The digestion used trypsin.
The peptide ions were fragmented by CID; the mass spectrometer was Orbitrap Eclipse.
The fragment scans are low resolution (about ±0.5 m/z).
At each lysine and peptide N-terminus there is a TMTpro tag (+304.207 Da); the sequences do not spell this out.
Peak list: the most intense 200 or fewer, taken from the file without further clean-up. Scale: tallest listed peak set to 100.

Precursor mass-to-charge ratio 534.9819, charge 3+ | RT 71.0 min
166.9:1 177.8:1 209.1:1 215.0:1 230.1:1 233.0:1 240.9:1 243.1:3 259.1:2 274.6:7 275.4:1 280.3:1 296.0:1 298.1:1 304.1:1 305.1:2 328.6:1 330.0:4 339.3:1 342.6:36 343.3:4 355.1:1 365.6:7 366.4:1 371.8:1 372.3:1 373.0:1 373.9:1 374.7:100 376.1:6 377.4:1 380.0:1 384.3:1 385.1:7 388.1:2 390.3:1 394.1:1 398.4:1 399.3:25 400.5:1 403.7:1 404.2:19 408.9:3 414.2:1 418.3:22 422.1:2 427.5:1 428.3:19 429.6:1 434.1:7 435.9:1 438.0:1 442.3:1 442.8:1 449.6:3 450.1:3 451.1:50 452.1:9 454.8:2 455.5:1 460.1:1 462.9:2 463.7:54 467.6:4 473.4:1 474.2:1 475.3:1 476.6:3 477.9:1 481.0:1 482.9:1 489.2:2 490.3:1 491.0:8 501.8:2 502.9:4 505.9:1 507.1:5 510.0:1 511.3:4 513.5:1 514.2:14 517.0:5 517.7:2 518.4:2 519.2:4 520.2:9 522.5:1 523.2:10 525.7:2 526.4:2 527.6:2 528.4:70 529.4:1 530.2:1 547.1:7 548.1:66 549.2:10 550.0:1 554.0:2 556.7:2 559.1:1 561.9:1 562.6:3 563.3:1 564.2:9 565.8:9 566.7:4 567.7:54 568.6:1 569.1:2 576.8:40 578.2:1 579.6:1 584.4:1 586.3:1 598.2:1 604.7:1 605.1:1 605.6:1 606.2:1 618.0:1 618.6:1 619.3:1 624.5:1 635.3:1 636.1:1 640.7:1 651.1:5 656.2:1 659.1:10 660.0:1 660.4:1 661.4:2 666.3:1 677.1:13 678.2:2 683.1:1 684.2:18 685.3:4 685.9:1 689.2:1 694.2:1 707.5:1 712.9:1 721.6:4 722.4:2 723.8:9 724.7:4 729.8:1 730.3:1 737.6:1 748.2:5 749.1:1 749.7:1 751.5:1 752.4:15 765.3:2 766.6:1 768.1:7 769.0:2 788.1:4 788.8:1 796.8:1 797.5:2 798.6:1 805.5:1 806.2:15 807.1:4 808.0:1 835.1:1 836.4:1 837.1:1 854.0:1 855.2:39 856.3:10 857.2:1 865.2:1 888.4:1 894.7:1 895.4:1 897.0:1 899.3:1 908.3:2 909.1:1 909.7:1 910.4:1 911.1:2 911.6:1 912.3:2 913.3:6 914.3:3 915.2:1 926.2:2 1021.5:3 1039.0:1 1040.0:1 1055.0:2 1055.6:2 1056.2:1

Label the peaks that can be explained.
451.1 is y1 +K; 548.1 is y2 +P; 677.1 is y3 +E; 806.2 is y4 +E; 404.2 is y4^2; 418.3 is b1 +I; 547.1 is b2 +E; 684.2 is b3 +H; 342.6 is b3^2; 399.3 is b4^2 +I; 926.2 is b5 +E; 463.7 is b5^2; 528.4 is b6^2 +E; 576.8 is b7^2 +P; 434.1 is y1-17; 659.1 is y3-18; 567.7 is b7-18^2; 452.1 is y1 13C; 549.2 is y2 13C; 660.0 is y3-18 13C; 678.2 is y3 13C; 685.3 is b3 13C; 807.1 is y4 13C

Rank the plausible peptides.
1. IEHIEEPK | very strong, 99%

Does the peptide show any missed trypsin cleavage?
Missed sites: 0.